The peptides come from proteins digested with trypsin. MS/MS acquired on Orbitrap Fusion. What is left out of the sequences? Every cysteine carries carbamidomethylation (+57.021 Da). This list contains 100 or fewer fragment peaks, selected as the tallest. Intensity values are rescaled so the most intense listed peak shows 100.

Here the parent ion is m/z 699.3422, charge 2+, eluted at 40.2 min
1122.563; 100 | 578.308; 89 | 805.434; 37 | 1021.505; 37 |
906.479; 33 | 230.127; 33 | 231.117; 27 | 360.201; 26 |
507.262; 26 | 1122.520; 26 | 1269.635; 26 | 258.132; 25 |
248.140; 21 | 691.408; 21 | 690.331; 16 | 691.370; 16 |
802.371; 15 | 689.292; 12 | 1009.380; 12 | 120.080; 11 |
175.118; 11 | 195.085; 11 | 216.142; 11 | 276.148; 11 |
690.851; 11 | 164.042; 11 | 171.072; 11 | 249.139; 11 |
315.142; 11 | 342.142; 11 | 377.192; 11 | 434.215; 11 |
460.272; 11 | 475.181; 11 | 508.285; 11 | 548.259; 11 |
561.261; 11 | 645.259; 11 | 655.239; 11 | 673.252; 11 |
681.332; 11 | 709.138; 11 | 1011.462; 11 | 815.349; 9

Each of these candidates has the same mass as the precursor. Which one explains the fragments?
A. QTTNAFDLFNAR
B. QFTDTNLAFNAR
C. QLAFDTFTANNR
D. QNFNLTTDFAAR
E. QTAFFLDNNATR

It is B, QFTDTNLAFNAR. Matches among the b and y ions: 4 for A, 9 for B, 2 for C, 2 for D and 3 for E.

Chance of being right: 99%
Identified fragments: 120.080 [imm. F], 175.118 [y1], 248.140 [a2], 360.201 [y3], 475.181 [b4-17], 507.262 [y4], 578.308 [y5], 689.292 [b6-18], 690.331 [p-18^2], 802.371 [b7-18], 805.434 [y7], 906.479 [y8], 1021.505 [y9], 1122.563 [y10], 1269.635 [y11]